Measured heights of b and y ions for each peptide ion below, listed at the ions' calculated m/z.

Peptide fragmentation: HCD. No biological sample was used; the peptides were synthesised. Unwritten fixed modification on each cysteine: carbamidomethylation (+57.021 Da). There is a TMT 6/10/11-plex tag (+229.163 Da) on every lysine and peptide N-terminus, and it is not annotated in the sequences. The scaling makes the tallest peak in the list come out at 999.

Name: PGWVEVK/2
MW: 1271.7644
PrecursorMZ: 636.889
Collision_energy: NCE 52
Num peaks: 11
327.223 70 b1
376.276 689 y1
384.244 999 b2
475.344 340 y2
570.324 549 b3
604.387 180 y3
669.392 180 b4
703.455 100 y4
798.435 140 b5
889.534 10 y5
946.556 10 y6

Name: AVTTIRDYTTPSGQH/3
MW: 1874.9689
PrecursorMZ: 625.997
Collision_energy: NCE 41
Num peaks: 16
156.077 999 y1
301.207 100 b1
341.157 20 y3
400.276 80 b2
428.189 10 y4
436.282 20 b6^2+
493.795 80 b7^2+
501.323 50 b3
525.242 30 y5
575.327 40 b8^2+
602.371 90 b4
625.851 30 b9^2+
676.375 70 b10^2+
715.455 40 b5
768.417 30 b12^2+
796.928 50 b13^2+

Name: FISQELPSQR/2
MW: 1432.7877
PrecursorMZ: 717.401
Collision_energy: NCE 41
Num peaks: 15
175.119 999 y1
303.178 110 y2
377.239 919 b1
390.210 50 y3
487.262 480 y4
490.323 420 b2
577.355 300 b3
600.346 460 y5
705.413 470 b4
729.389 90 y6
834.456 809 b5
857.448 60 y7
944.480 280 y8
947.540 160 b6
1057.564 180 y9

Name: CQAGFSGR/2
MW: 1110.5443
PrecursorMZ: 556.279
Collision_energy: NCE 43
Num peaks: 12
175.119 999 y1
232.140 140 y2
319.172 80 y3
390.201 310 b1
518.259 390 b2
523.262 160 y5
589.297 320 b3
594.299 180 y6
646.318 689 b4
722.358 190 y7
793.386 250 b5
937.440 140 b7

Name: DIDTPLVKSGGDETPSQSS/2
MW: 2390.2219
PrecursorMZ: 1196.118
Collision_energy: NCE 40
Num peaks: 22
106.050 30 y1
193.082 10 y2
321.140 30 y3
345.197 689 b1
408.173 20 y4
458.281 150 b2
505.225 110 y5
573.308 999 b3
606.273 10 y6
674.356 280 b4
714.429 30 b9^2+
742.940 20 b10^2+
771.409 50 b5
828.964 230 b12^2+
884.493 160 b6
893.485 100 b13^2+
944.009 50 b14^2+
983.561 140 b7
1340.819 20 b8
1408.675 20 y12
1656.921 10 b12
1717.881 10 y15

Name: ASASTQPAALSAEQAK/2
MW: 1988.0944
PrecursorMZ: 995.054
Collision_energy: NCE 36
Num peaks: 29
301.207 230 b1
376.276 360 y1
388.239 210 b2
447.313 240 y2
459.276 260 b3
546.308 300 b4
575.371 290 y3
607.851 30 y10^2+
647.356 340 b5
704.414 150 y4
775.415 979 b6
862.483 350 y6
872.468 30 b7
943.505 180 b8
975.567 220 y7
1014.542 230 b9
1046.604 180 y8
1117.641 70 y9
1127.626 160 b10
1214.694 999 y10
1285.695 40 b12
1342.753 70 y11
1414.738 80 b13
1443.800 80 y12
1530.833 100 y13
1542.796 60 b14
1601.870 30 y14
1613.833 50 b15
1688.902 60 y15

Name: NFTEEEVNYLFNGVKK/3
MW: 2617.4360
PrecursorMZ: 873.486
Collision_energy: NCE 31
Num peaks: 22
344.213 192 b1
376.276 999 y1
445.315 307 y4^2+
491.282 173 b2
502.337 230 y5^2+
575.871 269 y6^2+
592.329 135 b3
632.413 115 y7^2+
713.945 192 y8^2+
721.372 269 b4
770.966 173 y9^2+
885.022 250 y11^2+
889.624 346 y4
949.543 173 y12^2+
979.457 461 b6
1003.666 307 y5
1064.588 288 y14^2+
1078.525 288 b7
1122.091 230 b15^2+
1150.735 423 y6
1192.568 423 b8
1355.632 173 b9

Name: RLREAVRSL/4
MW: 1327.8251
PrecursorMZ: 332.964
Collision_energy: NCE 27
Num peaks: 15
132.102 222 y1
193.639 222 b1^2+
219.134 222 y2
219.157 333 b3^3+
262.171 444 b4^3+
285.850 222 b5^3+
318.873 111 b6^3+
375.235 999 y3
399.917 222 b8^3+
415.746 222 y7^2+
472.288 222 y8^2+
474.303 333 y4
477.806 222 b6^2+
545.341 444 y5
674.383 111 y6

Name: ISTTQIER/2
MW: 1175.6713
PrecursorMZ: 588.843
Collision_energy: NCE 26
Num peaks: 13
175.119 999 y1
304.162 60 y2
343.254 559 b1
430.286 100 b2
531.334 80 b3
545.304 60 y4
632.382 130 b4
646.352 90 y5
747.400 110 y6
760.440 529 b5
834.432 719 y7
873.524 310 b6
1002.567 809 b7

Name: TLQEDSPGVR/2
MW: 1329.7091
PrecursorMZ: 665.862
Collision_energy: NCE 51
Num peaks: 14
175.119 999 y1
274.187 80 y2
331.218 829 b1
428.262 380 y4
444.302 509 b2
515.294 849 y5
572.361 380 b3
630.321 50 y6
701.403 130 b4
759.363 20 y7
816.430 390 b5
887.422 20 y8
903.462 80 b6
1000.506 30 y9